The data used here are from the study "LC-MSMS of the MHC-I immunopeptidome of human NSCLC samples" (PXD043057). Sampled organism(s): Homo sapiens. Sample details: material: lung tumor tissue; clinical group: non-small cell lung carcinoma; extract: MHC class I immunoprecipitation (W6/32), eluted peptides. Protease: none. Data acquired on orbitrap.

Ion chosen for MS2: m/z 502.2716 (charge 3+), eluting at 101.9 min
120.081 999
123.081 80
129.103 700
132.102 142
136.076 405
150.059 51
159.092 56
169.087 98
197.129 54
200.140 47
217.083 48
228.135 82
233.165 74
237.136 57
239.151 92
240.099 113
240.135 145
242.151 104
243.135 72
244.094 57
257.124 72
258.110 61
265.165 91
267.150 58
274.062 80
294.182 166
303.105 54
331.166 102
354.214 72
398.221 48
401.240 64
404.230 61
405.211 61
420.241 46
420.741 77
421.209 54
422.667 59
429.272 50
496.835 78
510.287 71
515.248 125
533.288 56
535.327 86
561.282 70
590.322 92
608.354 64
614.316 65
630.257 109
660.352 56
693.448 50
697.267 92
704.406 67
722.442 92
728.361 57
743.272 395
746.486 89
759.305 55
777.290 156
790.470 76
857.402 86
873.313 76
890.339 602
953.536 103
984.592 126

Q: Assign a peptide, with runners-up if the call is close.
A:
* KEQEVNELLQKF: near certain

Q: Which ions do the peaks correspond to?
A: 120.08 [imm F], 240.14 [b2-H2O], 294.18 [y2], 404.23 [y3-H2O], 405.21 [y3-NH3], 515.25 [b4], 533.29 [b9-H2O++], 535.33 [y4], 614.32 [b5], 728.36 [b6], 857.40 [b7]

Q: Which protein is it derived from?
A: Ankycorbin (RAI14, Q9P0K7), residues 845 to 856.

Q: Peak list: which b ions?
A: b4, b5, b6 and b7.